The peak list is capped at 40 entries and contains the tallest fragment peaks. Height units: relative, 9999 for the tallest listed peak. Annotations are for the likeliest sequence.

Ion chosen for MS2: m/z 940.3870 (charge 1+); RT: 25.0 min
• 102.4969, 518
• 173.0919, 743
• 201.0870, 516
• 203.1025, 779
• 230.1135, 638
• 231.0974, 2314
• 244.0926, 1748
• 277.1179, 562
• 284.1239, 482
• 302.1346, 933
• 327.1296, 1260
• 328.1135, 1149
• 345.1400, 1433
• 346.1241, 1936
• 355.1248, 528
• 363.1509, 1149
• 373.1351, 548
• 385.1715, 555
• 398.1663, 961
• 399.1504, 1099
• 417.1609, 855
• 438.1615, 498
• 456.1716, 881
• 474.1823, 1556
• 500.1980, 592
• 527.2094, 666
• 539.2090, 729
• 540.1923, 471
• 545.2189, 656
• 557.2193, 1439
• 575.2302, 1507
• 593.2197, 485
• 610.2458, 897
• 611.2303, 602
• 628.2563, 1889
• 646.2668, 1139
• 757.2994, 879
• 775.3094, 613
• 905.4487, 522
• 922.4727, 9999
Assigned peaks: 231.0974 b2; 346.1241 b3; 628.2563 b6-H2O; 474.1823 b4; 575.2302 b5; 557.2193 b5-H2O; 345.1400 int DQT; 327.1296 int DQT-H2O; 646.2668 b6; 302.1346 int TAE; 456.1716 b4-H2O; 757.2994 b7-H2O; 203.1025 a2; 775.3094 b7; 277.1179 y2-H2O; 373.1351 int EDQ; 355.1248 int EDQ-H2O; 284.1239 int TAE-H2O
Putative peptide: TEDQTAEF - very high
Elemental formula: C39H57N9O18; Mass error: -2.6 ppm; Matched intensity: 44%; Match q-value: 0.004; Measured neutral mass: 939.380 Da

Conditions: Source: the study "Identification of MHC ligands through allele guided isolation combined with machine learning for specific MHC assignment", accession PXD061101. The sample derives from Homo sapiens. W6/32 immunoprecipitation of MHC class I from CHAPS lysates, TFA elution, split onto C18 Sep-Pak with 5/20/35/50% ACN or sequential elution, C18 desalting; nanoLC (EASY-nLC 1200, C18-AQ, 44 min) on Orbitrap Exploris 480 / Q Exactive, DDA. The workflow contained no protease digestion step. The peptide ions were fragmented by HCD.